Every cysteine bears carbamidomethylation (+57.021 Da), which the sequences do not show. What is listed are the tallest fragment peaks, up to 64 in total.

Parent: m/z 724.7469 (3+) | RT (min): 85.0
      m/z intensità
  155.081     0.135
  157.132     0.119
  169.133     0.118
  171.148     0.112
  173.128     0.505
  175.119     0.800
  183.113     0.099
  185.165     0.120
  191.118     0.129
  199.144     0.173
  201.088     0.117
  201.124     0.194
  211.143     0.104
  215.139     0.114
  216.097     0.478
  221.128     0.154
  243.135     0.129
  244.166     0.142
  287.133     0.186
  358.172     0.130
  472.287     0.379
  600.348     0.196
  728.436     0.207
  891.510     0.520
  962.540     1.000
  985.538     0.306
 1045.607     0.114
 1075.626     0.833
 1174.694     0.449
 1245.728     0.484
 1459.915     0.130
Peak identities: 175.12 [y(1)] | 472.29 [y(4)] | 600.35 [y(5)] | 728.44 [y(6)] | 891.51 [y(7)] | 962.54 [y(8)] | 1075.63 [y(9)] | 1174.69 [y(10)] | 1245.73 [y(11)] | 201.12 [b(2)] | 183.11 [b(2)-H2O] | 173.13 [a(2)] | 215.14 [int(TL)] | 216.10 [int(SQ)] | 243.14 [int(LE)] | 287.13 [int(SQA)] | 358.17 [int(SQAA)]
Interpretation: LSQAALETLAVIAYKQPVTR
Probability: 0.90
Mass error: -5.8 ppm
Precursor neutral mass: 2171.219 Da

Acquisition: The sample under study is from Microbacterium sp. Sample conditions: strain: HG3. Digested with trypsin. The instrument was Q Exactive HF.